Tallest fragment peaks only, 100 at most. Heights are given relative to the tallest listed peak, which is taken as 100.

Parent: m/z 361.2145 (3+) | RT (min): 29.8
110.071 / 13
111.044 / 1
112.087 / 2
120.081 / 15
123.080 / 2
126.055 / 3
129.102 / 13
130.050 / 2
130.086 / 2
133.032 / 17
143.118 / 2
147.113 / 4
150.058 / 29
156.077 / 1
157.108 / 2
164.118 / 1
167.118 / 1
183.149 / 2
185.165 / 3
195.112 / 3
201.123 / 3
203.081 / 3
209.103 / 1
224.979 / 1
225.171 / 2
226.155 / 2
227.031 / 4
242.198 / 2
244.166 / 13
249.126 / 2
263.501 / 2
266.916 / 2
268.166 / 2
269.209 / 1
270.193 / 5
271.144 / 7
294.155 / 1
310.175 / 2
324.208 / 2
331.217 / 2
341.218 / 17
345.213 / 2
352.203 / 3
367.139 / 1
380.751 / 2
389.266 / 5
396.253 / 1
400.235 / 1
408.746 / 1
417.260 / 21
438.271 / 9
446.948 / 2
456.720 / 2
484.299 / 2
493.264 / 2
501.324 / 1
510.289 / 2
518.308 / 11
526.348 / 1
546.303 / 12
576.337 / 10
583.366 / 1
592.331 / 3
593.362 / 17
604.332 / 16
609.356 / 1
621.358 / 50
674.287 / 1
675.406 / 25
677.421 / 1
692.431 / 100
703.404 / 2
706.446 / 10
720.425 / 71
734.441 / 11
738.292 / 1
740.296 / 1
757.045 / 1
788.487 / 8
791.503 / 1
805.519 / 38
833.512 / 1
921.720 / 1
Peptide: KQRAHVIVM (0.99)
Calculated mass: 1080.6226 Da | Bond coverage: 5 of 8 | Protein match: Transitional endoplasmic reticulum ATPase (VCP, P55072) | Residues whose order the peaks leave open: K1-A4
Explained peaks: 110.071 immonium H; 112.087 immonium R-NH3; 120.081 b2-H2O^2; 150.058 y1; 249.126 y2; 352.203 b6-NH3^2; 408.746 b7-NH3^2; 417.260 b7^2; 484.299 b4; 493.264 int QRAH; 593.362 a5; 604.332 b5-NH3; 621.358 b5; 692.431 a6; 703.404 b6-NH3; 720.425 b6; 805.519 a7; 833.512 b7

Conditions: Sample origin: Homo sapiens. The peptides were not produced by a protease digestion step. The mass spectrometer used for acquisition was orbitrap.